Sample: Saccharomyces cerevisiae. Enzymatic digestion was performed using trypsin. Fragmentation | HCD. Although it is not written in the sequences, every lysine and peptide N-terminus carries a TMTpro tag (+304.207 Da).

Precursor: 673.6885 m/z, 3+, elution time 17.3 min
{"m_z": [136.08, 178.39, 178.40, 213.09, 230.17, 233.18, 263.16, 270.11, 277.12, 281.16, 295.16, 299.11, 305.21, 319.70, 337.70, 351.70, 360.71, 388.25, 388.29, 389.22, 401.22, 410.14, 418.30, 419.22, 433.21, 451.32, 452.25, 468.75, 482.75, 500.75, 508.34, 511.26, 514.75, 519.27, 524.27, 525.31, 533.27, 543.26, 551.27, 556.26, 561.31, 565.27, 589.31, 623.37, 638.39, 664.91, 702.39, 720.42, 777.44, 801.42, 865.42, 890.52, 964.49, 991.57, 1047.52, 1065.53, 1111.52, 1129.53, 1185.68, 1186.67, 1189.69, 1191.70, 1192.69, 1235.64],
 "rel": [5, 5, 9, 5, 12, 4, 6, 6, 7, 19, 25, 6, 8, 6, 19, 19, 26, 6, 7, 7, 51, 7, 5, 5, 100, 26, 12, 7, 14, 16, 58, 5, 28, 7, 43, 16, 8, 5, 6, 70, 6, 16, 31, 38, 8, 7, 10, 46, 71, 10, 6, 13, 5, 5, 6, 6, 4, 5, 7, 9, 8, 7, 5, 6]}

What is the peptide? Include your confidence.
M(+15.99)HLM(+31.99)YTLGPDGK
Posterior probability: 90%

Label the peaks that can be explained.
* 433.21 = b4^2
* 777.44 = y5
* 556.26 = b6-H2O^2
* 508.34 = y2
* 720.42 = y4
* 623.37 = y3
* 589.31 = b2
* 514.75 = b5^2
* 451.32 = y1
* 360.71 = y4^2
* 295.16 = b2^2
* 351.70 = b3^2
* 525.31 = b2-CH4SO
* 565.27 = b6^2
* 890.52 = y6
* 452.25 = b1
* 801.42 = b4-CH4SO
* 702.39 = b3
* 638.39 = b3-CH4SO
* 305.21 = intact tag
* 389.22 = y5^2
* 277.12 = int LM(+31.99)
* 270.11 = int GPD
* 1235.64 = b8-CH4SO
* 865.42 = b4
* 561.31 = a2
* 1065.53 = b6-CH4SO
* 213.09 = int PD
* 964.49 = b5-CH4SO
* 1129.53 = b6
* 991.57 = y7
* 136.08 = imm Y
* 1111.52 = b6-H2O

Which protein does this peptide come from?
H/ACA ribonucleoprotein complex subunit NOP10 (NOP10, Q6Q547), residues 1 to 12.

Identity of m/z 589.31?
The ion b2 gives the peak at m/z 589.31; it corresponds to the first 2 residues (MH), charge 1+.